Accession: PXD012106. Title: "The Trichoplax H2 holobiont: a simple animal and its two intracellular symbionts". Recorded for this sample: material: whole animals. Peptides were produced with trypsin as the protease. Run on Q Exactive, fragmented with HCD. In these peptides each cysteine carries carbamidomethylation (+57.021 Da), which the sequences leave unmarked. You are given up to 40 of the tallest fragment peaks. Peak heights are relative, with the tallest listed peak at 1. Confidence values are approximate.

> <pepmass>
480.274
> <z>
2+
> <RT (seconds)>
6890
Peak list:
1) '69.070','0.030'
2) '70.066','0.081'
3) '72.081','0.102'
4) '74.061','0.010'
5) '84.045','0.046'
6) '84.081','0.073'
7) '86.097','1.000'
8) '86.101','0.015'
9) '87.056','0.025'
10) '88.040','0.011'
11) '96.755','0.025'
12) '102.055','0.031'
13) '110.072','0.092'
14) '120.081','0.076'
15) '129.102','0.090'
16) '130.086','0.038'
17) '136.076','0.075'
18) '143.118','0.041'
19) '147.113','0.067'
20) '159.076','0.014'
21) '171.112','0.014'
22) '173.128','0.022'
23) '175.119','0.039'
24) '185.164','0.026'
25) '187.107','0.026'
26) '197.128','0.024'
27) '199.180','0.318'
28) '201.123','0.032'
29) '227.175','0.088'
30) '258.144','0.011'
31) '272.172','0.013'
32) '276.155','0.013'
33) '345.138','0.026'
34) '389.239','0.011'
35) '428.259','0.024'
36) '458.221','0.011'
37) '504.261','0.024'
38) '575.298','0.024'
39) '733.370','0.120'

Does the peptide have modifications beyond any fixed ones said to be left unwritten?
No.

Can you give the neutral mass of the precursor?
(m/z − 1.00728) × 2 = 958.533 Da.

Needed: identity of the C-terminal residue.
Lysine (K).

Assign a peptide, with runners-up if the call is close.
ILSAADIEK [99%]

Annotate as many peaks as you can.
84.045 → immonium E-H2O
84.081 → immonium K-NH3
86.097 → immonium L/I
88.040 → immonium D
102.055 → immonium E
129.102 → y1-H2O
130.086 → y1-NH3
147.113 → y1
159.076 → int(SA)
173.128 → int(LS-CO)
199.180 → a2
201.123 → int(LS)
227.175 → b2
258.144 → y2-H2O
276.155 → y2
345.138 → int(SAAD)
389.239 → y3
504.261 → y4
575.298 → y5
733.370 → y7

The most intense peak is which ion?
m/z 86.097: immonium L/I, the immonium ion of leucine or isoleucine.

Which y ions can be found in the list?
y1, y2, y3, y4, y5 and y7.